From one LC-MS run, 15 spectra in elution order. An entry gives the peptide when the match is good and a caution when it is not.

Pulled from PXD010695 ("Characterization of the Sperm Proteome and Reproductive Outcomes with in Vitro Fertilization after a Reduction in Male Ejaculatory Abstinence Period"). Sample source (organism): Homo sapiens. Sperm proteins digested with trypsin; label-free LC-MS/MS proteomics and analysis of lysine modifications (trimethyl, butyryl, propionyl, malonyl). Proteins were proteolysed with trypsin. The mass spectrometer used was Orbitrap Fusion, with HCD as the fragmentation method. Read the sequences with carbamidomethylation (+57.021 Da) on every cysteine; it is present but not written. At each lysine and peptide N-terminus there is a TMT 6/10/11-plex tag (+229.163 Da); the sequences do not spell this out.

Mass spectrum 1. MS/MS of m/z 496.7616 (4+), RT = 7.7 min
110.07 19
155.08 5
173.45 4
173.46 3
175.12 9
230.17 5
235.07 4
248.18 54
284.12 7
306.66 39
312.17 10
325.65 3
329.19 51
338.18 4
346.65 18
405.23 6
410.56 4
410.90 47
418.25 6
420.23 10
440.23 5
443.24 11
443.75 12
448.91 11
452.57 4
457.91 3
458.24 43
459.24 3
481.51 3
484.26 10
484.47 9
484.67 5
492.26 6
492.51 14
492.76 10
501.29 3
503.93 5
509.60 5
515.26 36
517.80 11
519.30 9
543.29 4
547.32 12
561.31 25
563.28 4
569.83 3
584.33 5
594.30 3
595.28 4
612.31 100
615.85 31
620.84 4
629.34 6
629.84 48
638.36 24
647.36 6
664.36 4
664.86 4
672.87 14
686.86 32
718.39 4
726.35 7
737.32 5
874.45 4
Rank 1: no reliable match
Observed mass: 1983.017 Da

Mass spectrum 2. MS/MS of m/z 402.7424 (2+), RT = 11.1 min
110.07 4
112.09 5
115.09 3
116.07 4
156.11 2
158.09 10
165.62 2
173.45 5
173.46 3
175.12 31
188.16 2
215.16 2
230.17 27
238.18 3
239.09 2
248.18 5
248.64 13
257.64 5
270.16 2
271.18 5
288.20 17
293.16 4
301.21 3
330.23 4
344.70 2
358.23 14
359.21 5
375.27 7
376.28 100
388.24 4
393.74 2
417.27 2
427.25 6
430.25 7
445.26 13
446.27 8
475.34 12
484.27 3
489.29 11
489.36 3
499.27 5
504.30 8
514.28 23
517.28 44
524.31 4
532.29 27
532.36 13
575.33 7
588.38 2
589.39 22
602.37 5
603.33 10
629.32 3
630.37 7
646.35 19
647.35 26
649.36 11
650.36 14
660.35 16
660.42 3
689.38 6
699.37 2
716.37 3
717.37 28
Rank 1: no peptide assigned
Observed mass: 803.470 Da

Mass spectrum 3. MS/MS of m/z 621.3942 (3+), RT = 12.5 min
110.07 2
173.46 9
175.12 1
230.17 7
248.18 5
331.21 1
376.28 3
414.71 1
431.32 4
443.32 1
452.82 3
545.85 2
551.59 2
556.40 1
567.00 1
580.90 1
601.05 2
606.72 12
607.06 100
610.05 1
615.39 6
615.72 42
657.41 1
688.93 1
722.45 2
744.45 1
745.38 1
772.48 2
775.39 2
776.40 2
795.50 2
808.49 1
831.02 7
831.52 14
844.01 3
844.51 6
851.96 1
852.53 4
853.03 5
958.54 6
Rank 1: unknown
Observed mass: 1861.161 Da

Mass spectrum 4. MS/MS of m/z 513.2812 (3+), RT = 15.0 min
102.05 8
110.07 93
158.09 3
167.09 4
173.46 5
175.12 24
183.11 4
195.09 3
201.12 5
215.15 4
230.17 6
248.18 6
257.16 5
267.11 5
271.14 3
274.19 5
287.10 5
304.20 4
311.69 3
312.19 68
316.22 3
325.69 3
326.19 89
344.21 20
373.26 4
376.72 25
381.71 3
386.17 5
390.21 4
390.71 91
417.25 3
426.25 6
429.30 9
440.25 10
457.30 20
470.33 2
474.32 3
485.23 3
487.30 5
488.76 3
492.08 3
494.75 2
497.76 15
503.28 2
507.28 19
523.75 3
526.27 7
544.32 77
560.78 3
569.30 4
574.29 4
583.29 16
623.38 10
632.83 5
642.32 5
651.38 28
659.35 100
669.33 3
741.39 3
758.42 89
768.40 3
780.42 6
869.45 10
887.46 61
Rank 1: NIGHEVDGNVVR, 99%
Backbone bonds with an ion: 10 of 11
Observed mass: 1536.822 Da
Peaks accounted for:
102.05 8 Imm-E
110.07 93 Imm-H
158.09 3 y_1-NH3
167.09 4 internal GH-CO
173.46 5 n/a
175.12 24 y_1
183.11 4 n/a
195.09 3 internal GH
201.12 5 n/a
215.15 4 n/a
230.17 6 cleaved tag
248.18 6 n/a
257.16 5 y_2-NH3
267.11 5 internal HE
271.14 3 internal GNV
274.19 5 y_2
287.10 5 internal DGN
304.20 4 n/a
311.69 3 n/a
312.19 68 n/a
316.22 3 a_1
325.69 3 n/a
326.19 89 b_4^2
344.21 20 b_1
373.26 4 y_3
376.72 25 n/a
381.71 3 b_5-H2O^2
386.17 5 internal VDGN
390.21 4 n/a
390.71 91 b_5^2
417.25 3 n/a
426.25 6 n/a
429.30 9 a_2
440.25 10 b_6^2
457.30 20 b_2
470.33 2 n/a
474.32 3 n/a
485.23 3 n/a
487.30 5 y_4
488.76 3 b_7-H2O^2
492.08 3 n/a
494.75 2 n/a
497.76 15 b_7^2
503.28 2 n/a
507.28 19 precursor-H2O^3
523.75 3 n/a
526.27 7 b_8^2
544.32 77 y_5
560.78 3 n/a
569.30 4 n/a
574.29 4 b_9-H2O^2
583.29 16 b_9^2
623.38 10 a_4
632.83 5 b_10^2
642.32 5 y_6-NH3
651.38 28 b_4
659.35 100 y_6
669.33 3 n/a
741.39 3 y_7-NH3
758.42 89 y_7
768.40 3 n/a
780.42 6 b_5
869.45 10 y_8-H2O
887.46 61 y_8

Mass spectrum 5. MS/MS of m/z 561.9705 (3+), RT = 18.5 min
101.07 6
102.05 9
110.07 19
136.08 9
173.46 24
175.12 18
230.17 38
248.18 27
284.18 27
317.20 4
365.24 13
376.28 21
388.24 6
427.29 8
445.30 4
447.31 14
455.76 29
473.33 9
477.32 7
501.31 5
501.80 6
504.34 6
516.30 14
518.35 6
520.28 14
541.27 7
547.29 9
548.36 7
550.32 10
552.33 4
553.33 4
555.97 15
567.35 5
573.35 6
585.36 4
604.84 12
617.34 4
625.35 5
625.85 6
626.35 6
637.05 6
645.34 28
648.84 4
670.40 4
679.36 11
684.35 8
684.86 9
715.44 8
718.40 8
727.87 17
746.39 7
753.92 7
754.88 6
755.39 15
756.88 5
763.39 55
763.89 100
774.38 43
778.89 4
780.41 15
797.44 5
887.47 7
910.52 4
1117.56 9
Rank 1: unassigned
Observed mass: 1682.890 Da

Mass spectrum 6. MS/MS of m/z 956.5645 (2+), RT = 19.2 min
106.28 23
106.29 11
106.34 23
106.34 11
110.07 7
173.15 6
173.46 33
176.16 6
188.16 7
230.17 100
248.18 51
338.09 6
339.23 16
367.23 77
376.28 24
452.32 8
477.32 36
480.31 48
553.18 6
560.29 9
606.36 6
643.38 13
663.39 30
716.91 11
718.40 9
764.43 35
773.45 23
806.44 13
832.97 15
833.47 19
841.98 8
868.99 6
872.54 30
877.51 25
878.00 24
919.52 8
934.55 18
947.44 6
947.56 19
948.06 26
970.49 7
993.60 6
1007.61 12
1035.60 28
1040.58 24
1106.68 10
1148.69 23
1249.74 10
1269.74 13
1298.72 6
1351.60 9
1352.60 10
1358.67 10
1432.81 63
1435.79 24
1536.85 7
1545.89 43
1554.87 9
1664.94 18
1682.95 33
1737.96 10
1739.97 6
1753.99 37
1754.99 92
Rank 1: not identified
Observed mass: 1911.114 Da

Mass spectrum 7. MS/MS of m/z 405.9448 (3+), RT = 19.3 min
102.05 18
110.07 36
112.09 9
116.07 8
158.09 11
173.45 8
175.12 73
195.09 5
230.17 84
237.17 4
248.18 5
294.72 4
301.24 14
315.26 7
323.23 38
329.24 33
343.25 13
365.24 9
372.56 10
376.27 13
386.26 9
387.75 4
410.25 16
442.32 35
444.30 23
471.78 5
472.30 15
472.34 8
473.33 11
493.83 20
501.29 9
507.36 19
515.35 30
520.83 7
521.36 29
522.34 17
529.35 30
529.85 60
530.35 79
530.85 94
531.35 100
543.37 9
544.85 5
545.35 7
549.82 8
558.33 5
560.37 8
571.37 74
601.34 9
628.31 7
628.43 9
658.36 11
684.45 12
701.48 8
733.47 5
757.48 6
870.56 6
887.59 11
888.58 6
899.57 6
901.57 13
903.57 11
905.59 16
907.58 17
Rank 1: not identified
Observed mass: 1214.813 Da

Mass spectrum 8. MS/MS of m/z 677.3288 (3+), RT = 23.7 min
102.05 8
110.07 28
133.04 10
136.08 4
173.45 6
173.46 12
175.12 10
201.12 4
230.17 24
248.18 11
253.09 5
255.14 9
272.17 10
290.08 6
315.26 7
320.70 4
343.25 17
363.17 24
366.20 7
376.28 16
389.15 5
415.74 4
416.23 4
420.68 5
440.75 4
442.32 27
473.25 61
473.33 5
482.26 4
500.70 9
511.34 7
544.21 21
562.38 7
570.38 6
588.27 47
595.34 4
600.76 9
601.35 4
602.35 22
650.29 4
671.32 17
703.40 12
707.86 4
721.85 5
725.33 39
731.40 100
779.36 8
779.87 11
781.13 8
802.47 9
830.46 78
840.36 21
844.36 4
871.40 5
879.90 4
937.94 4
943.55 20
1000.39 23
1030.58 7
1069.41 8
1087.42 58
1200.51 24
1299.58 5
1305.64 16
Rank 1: no confident match
Observed mass: 2028.965 Da

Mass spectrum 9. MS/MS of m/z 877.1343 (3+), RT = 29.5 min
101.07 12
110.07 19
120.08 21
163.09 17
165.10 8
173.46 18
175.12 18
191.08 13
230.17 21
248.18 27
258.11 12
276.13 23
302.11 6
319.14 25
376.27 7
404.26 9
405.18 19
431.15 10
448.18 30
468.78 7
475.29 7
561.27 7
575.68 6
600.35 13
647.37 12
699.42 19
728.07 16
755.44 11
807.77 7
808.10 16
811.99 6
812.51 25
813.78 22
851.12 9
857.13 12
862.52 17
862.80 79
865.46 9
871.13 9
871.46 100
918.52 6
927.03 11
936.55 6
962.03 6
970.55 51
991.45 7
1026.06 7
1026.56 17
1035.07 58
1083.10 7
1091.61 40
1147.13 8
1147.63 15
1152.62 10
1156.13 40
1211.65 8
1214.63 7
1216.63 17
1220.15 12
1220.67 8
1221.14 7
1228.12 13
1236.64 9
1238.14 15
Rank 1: no confident match
Observed mass: 2628.381 Da

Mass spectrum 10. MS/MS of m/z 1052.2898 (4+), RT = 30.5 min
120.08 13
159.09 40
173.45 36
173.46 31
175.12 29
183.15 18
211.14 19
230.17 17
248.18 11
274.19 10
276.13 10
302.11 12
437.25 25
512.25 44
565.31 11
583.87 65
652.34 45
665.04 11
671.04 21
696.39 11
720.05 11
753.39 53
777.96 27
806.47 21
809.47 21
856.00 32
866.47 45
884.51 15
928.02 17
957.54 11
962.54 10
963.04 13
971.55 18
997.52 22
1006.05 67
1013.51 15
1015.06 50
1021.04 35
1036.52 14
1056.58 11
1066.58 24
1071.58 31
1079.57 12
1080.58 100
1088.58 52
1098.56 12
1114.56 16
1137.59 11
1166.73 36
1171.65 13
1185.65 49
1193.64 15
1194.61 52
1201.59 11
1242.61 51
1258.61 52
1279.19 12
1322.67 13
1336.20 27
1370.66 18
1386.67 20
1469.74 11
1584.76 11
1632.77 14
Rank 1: unknown
Observed mass: 4205.130 Da

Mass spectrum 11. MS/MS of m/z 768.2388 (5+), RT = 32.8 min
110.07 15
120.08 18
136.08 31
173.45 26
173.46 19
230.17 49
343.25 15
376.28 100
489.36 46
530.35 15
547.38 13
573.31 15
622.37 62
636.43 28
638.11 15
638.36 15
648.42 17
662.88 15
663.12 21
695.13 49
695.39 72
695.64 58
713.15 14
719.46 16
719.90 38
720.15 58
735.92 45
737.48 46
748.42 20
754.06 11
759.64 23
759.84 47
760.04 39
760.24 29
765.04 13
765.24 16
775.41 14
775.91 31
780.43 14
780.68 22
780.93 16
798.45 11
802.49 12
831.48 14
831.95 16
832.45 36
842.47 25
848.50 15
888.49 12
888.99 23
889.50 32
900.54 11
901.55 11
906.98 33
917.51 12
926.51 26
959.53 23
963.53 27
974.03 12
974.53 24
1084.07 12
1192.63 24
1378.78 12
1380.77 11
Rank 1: unidentified
Observed mass: 3836.158 Da

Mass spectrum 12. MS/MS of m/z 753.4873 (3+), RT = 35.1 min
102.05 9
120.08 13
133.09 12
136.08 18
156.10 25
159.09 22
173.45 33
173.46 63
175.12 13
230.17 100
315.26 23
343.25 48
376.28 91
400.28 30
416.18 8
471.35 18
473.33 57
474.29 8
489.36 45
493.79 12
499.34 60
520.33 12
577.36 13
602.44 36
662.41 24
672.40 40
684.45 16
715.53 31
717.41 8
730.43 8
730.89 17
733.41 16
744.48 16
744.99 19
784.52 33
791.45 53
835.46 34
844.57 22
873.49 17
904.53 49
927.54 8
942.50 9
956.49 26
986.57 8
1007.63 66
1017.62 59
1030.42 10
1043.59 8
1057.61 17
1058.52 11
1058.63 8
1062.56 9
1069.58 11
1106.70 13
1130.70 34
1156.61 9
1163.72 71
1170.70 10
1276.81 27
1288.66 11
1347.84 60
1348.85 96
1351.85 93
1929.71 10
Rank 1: no reliable match
Observed mass: 2257.440 Da

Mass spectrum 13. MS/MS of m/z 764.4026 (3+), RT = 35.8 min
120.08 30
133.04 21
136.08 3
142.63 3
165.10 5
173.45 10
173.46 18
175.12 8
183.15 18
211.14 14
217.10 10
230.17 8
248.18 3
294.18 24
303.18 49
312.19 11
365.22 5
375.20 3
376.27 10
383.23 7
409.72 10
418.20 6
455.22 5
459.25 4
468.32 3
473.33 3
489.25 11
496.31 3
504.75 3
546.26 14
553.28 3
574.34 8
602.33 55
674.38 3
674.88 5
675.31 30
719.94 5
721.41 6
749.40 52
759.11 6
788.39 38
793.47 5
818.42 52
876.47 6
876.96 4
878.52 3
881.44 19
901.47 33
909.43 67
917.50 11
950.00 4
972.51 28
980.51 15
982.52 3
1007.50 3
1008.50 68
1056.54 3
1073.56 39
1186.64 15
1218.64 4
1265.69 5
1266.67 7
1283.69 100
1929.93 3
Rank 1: DSGLFCVPLTALLEQDQR, 99%
Backbone bonds with an ion: 15 of 17
Observed mass: 2290.186 Da
Peaks accounted for:
120.08 30 Imm-F
133.04 21 Imm-C(cam)
136.08 3 n/a
142.63 3 n/a
165.10 5 n/a
173.45 10 n/a
173.46 18 n/a
175.12 8 y_1
183.15 18 internal PL-CO
211.14 14 internal PL
217.10 10 n/a
230.17 8 cleaved tag
248.18 3 n/a
294.18 24 internal PLT-H2O
303.18 49 y_2
312.19 11 internal PLT
365.22 5 n/a
375.20 3 n/a
376.27 10 n/a
383.23 7 internal PLTA
409.72 10 n/a
418.20 6 y_3
455.22 5 n/a
459.25 4 n/a
468.32 3 n/a
473.33 3 n/a
489.25 11 b_3
496.31 3 internal PLTAL
504.75 3 n/a
546.26 14 y_4
553.28 3 n/a
574.34 8 a_4
602.33 55 b_4
674.38 3 n/a
674.88 5 n/a
675.31 30 y_5
719.94 5 n/a
721.41 6 a_5
749.40 52 b_5
759.11 6 n/a
788.39 38 y_6
793.47 5 n/a
818.42 52 n/a
876.47 6 n/a
876.96 4 n/a
878.52 3 n/a
881.44 19 a_6
901.47 33 y_7
909.43 67 b_6
917.50 11 n/a
950.00 4 n/a
972.51 28 y_8
980.51 15 a_7
982.52 3 n/a
1007.50 3 n/a
1008.50 68 b_7
1056.54 3 y_9-NH3
1073.56 39 y_9
1186.64 15 y_10
1218.64 4 b_9
1265.69 5 y_11-H2O
1266.67 7 y_11-NH3
1283.69 100 y_11
1929.93 3 n/a

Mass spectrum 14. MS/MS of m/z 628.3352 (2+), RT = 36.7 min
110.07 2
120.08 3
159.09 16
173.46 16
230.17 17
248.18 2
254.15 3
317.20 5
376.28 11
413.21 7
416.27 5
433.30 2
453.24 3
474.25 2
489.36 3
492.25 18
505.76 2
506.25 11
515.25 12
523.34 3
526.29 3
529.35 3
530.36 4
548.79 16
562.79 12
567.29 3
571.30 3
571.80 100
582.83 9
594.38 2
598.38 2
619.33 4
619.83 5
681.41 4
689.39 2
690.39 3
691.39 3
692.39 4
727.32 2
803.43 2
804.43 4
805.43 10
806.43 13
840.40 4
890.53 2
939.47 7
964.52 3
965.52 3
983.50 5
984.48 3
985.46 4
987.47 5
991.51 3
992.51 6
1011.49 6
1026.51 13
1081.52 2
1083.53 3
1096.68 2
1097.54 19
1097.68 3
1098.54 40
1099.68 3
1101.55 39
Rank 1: unidentified
Observed mass: 1254.656 Da

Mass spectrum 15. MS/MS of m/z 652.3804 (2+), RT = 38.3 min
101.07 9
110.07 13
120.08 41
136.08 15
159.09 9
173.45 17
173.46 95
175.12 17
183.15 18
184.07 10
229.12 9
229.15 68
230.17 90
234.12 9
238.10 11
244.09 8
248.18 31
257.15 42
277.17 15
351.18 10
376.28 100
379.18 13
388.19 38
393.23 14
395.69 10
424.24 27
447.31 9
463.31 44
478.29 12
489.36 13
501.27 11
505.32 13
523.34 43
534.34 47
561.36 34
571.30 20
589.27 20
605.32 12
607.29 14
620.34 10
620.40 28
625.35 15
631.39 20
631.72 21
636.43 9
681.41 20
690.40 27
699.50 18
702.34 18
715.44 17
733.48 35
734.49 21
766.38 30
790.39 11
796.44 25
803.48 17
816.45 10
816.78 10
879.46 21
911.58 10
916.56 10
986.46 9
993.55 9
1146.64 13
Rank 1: no reliable match
Observed mass: 1302.746 Da